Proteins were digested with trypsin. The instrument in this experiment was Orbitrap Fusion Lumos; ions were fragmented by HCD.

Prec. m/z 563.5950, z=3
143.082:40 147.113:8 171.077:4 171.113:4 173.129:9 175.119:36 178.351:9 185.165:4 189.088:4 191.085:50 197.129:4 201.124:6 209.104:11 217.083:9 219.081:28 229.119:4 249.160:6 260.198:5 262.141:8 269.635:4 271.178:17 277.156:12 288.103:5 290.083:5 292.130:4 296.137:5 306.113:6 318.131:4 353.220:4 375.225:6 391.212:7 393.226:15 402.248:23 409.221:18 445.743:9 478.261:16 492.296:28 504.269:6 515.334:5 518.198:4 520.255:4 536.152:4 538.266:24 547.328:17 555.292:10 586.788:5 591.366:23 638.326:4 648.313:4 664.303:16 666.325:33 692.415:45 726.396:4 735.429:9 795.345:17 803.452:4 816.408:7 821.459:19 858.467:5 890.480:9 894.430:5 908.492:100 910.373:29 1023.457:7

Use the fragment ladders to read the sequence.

With a charge of 3+, the precursor at m/z 563.5950 amounts to 1687.763 Da as a neutral molecule.

In the y series, reading runs from the C-terminus and begins at water plus a proton (19.018):
y1 147.113: +128.095 = K
y2 262.141: +115.028 = D
y3 375.225: +113.084 = L/I
y4 504.269: +129.044 = E
y5 664.303: +160.034 = C(+57.02)
y6 795.345: +131.042 = M
y7 910.373: +115.028 = D
y8 1023.457: +113.084 = L/I
Subtract the last y ion from the whole peptide (MH+): 665.31 = residues left unassigned

Take a proton (1.007) as the start and read the b series from the N-terminus:
b2 209.104: +208.097 = maybe A + H; order not shown
b3 296.137: +87.033 = S
b4 409.221: +113.084 = L/I
b5 538.266: +129.045 = E
b6 666.325: +128.059 = Q
b8 894.430: +228.105 = maybe D + L/I, or E + V, or M + P, or N + N; order not shown

So far the sequence reads (208.097 Da)SLEQLDMC[+57.0215]ELDK, with masses in place of the unread parts. L stands for leucine or isoleucine, which have the same mass.

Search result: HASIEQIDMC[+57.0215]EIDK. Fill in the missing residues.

208.097 Da is HA, whose residues add up to 208.096.
Calculated mass 1687.755 Da; observed 1687.763 Da.

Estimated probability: 0.99
Fragment assignments:
147.113	y1+
209.104	b2+
262.141	y2+
269.635	b5++
296.137	b3+
375.225	y3+
391.212	b4-H2O+
409.221	b4+
504.269	y4+
518.198	internal C[+57.0215]EID
520.255	b5-H2O+
536.152	internal DMC[+57.0215]E
538.266	b5+
638.326	a6+
648.313	b6-H2O+
664.303	y5+
666.325	b6+
795.345	y6+
894.430	b8+
910.373	y7+
1023.457	y8+
Probable second peptide in the scan: SMSETVVFAR [z=2] - y1+ 175.119, b2+ 219.081, b3+ 306.113, y3+ 393.226, y4+ 492.296, y5+ 591.366, y6+ 692.415, y7+ 821.459, y8+ 908.492